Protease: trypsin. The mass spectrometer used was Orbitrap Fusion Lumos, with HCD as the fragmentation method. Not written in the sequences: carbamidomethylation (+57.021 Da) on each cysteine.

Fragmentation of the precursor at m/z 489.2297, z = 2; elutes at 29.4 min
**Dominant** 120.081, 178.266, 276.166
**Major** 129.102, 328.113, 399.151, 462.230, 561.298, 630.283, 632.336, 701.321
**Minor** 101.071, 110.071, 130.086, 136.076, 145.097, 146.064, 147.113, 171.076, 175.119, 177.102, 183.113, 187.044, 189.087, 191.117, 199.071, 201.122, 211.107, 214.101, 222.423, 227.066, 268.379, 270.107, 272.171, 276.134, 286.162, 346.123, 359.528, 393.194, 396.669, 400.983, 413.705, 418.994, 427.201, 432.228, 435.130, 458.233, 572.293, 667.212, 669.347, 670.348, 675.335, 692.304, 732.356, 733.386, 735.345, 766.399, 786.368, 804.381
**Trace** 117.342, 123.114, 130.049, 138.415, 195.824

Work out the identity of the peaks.
y2 at 276.166 | y5 at 561.298 | y6 at 632.336 | b3-H2O at 328.113 | y4 at 462.230 | b4-H2O at 399.151 | b2-H2O at 227.066 | y1 at 175.119 | y7 at 733.386 | b3 at 346.123 | b1 at 130.049

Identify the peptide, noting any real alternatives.
[Acetyl]-SDTAVADTR (near certain, 99%)

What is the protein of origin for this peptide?
Sorting nexin 12 (SNX12, A0A096NPU5, Papio anubis), residues 2 to 10.

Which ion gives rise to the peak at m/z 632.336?
The ion at m/z 632.336 is y6, corresponding to the last 6 residues (AVADTR), charge 1+.

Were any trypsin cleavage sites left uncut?
Zero missed sites.

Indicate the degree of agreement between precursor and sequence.
The theoretical m/z is 489.2304, which gives an error of -1.3 ppm.